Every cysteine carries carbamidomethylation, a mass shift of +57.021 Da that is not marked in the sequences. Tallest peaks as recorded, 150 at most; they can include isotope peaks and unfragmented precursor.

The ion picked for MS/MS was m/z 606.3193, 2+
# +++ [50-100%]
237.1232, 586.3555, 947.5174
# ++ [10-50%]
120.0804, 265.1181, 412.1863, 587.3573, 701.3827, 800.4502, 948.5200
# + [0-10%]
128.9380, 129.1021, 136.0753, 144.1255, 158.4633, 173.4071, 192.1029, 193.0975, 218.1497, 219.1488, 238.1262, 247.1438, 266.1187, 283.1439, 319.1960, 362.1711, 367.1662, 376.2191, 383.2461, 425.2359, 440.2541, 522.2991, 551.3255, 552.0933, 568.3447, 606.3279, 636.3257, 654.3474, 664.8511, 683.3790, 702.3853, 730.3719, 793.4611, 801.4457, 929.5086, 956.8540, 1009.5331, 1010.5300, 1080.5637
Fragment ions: 218.1497: y2, 319.1960: y3, 376.2191: y4, 586.3555: y6, 701.3827: y7, 800.4502: y8, 947.5174: y9, 265.1181: b2, 412.1863: b3, 129.1021: y1-H2O, 568.3447: y6-H2O, 929.5086: y9-H2O, 237.1232: a2, 219.1488: internal-FV-CO, 247.1438: internal-FV, 362.1711: internal-FVD, 425.2359: internal-VDPL, 120.0804: Imm-F, 136.0753: Imm-Y, 238.1262: a2 13C, 266.1187: b2 13C, 587.3573: y6 13C, 702.3853: y7 13C, 948.5200: y9 13C
Rank 1: TYFVDPLGTAK [almost certain, 99%]
Mods: none
Monoisotopic mass: 1210.6234 Da
Source protein: Endolytic murein transglycosylase (mltG, A0A0D8FXI7)
Residues: 166-176
Organism: Ferrimicrobium acidiphilum
Neutral mass: 1210.624 Da
Order not shown by the fragments: T1-Y2, P6-L7, A10-K11

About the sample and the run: The biological material was derived from Ferrimicrobium acidiphilum DSM 19497. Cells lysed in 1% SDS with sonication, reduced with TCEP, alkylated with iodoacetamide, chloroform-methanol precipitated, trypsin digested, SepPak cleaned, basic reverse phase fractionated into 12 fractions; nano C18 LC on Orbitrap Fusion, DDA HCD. The sample: strain: DSM 19497; material: cells. The proteins were cleaved with trypsin. The instrument was Orbitrap Fusion, and the fragmentation method was HCD.